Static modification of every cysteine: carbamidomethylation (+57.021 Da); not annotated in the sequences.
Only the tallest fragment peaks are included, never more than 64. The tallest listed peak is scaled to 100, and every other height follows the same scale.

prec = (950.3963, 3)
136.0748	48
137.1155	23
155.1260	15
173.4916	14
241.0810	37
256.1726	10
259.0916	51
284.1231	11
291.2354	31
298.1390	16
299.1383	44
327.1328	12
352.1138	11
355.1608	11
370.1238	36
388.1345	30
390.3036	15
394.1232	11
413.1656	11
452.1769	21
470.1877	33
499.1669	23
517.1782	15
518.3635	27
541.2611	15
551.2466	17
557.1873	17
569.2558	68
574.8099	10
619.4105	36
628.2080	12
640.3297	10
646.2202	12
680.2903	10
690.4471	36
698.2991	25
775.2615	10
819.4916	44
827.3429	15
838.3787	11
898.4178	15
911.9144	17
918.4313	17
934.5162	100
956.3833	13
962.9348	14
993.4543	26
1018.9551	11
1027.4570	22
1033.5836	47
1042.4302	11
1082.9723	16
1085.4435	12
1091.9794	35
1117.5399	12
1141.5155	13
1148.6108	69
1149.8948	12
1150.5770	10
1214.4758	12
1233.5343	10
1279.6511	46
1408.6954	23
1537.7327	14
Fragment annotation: 155.13: y1+ +K[Label:13C(6)15N(2)], 291.24: y2+ +K[Label:13C(6)15N(2)], 390.30: y3+ +V, 518.36: y5+ +GA, 619.41: y6+ +T, 690.45: y7+ +A, 819.49: y8+ +E, 934.52: y9+ +D, 1033.58: y10+ +V, 1148.61: y11+ +D, 574.81: y11++, 1279.65: y12+ +M, 640.33: y12++, 1408.70: y13+ +E, 1537.73: y14+ +E, 898.42: y16++ +EE, 962.93: y17++ +E, 1027.46: y18++ +E, 1091.98: y19++ +E, 1141.52: y20++ +V, 137.12: y1-H2O+, 1082.97: y19-H2O++, 1233.53: y22-H3PO4++, 355.16: b4-H3PO4+, 470.19: b5-H3PO4+, 569.26: b6-H3PO4+, 698.30: b7-H3PO4+, 827.34: b8-H3PO4+, 956.38: b9-H3PO4+, 1214.48: b11-H3PO4+, 241.08: int. EE-H2O, 259.09: int. EE, 370.12: int. EEE-H2O, 388.13: int. EEE, 517.18: int. EEEE
Candidate: GDLS[Phospho]DVEEEEEEEMDVDEATGAVK[Label:13C(6)15N(2)]K[Label:13C(6)15N(2)] [high]
Precursor mass error: -1.2 ppm
Share of listed intensity explained: 69%
Species: Homo sapiens

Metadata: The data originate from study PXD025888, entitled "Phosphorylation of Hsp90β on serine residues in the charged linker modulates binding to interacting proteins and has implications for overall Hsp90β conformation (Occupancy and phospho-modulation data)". Material from Homo sapiens was analysed. What were the spectra measured on? Orbitrap Fusion.